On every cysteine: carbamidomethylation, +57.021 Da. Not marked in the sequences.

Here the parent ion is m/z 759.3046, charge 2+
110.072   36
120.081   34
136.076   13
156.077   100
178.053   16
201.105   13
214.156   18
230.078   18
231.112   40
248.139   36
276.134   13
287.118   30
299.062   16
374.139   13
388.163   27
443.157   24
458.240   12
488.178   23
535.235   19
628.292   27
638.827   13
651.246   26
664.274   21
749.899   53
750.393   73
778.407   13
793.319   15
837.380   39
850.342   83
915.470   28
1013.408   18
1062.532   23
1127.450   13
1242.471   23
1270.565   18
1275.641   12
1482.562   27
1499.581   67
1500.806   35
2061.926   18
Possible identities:
#1 QFDNYGEEFTMH (99%)
Molecular formula: C67H88N16O23S
Monoisotopic mass: 1516.5929 Da
Error: +1.2 ppm
Source protein: ATP-dependent RNA helicase DDX1 (DDX1, Q92499)
Position in protein: 178-189
Protein's organism: Homo sapiens
Measured neutral mass: 1516.595 Da
Cleavage: one end was not made by the enzyme
Order taken from the database: Q1-F2
Assignments:
imm. H 110.072
imm. F 120.081
imm. Y 136.076
y1 156.077
int. DN 230.078
a2 248.139
b2 276.134
y2 287.118
b3-NH3 374.139
y3 388.163
b4-NH3 488.178
y4 535.235
b5-NH3 651.246
y5 664.274
y6 793.319
y7 850.342
y8 1013.408
y9 1127.450
y10 1242.471

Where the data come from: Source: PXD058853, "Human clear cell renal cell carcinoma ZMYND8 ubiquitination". organism=Homo sapiens. The study asks how the ubiquitin ligase adaptor SPOP modifies ZMYND8 in clear cell renal cell carcinoma and drives mTOR inhibitor resistance. For this dataset, tagged ZMYND8 was co-expressed with ubiquitin and SPOP in 293T cells and immunopurified (anti-HA or anti-Flag) to map ubiquitination sites. Protease for the digest: trypsin. Data acquired on LTQ Orbitrap Elite. Processing: isotope clusters collapsed and converted to charge 1; other peaks left as measured.